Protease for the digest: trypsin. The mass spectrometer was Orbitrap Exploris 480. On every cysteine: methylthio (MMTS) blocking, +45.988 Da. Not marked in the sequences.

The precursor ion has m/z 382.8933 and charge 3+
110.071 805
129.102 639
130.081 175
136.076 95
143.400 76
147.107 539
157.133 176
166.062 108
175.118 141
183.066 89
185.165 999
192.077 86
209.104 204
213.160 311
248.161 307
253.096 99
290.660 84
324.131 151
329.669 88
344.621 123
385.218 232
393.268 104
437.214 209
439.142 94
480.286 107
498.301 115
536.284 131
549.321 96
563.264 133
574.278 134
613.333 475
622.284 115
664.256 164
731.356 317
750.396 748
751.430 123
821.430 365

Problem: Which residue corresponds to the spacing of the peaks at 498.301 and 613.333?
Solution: The spacing comes out at 115.032. That corresponds to aspartate (D), residue mass 115.027.

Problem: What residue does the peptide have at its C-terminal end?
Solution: Residue: lysine (K).

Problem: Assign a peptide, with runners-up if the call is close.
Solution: IVIAHDIHTK
Posterior probability: 99%

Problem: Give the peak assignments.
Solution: 110.071 H immonium; 129.102 y1-H2O; 185.165 a2; 209.104 internal AH; 213.160 b2; 248.161 y2; 324.131 internal AHD; 385.218 y3; 437.214 internal IAHD; 498.301 y4; 613.333 y5; 750.396 y6; 821.430 y7

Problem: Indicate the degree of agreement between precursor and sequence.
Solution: Error +2.1 ppm vs. calculated m/z 382.8925.

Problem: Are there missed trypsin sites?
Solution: No, none.